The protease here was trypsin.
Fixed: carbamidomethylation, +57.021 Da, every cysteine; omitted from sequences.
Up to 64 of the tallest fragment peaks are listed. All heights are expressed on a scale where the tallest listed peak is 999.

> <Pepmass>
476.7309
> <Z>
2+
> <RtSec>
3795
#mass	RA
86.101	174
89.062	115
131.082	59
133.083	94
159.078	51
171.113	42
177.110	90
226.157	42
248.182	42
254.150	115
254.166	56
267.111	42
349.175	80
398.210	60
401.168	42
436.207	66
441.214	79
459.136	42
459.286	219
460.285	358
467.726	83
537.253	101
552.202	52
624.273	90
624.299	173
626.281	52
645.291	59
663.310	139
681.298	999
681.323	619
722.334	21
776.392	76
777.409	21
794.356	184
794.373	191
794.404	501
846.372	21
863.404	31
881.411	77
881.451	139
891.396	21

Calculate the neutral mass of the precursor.
951.447 Da, obtained as 2 × (m/z − 1.00728).

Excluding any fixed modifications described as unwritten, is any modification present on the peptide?
No, none.

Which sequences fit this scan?
ASIGSTSSDK
Estimated probability: 99%

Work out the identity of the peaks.
131.082: a2, 159.078: b2, 171.113: int. IG, 254.150: b3-H2O, 349.175: y3, 398.210: b5-H2O, 436.207: y4, 441.214: y9^2, 467.726: prec-H2O^2, 537.253: y5, 624.273: y6, 663.310: y7-H2O, 681.298: y7, 776.392: y8-H2O, 794.404: y8, 863.404: y9-H2O, 881.411: y9

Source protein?
Flagellin B (flaB, Q07911, Helicobacter pylori), residues 159 to 168.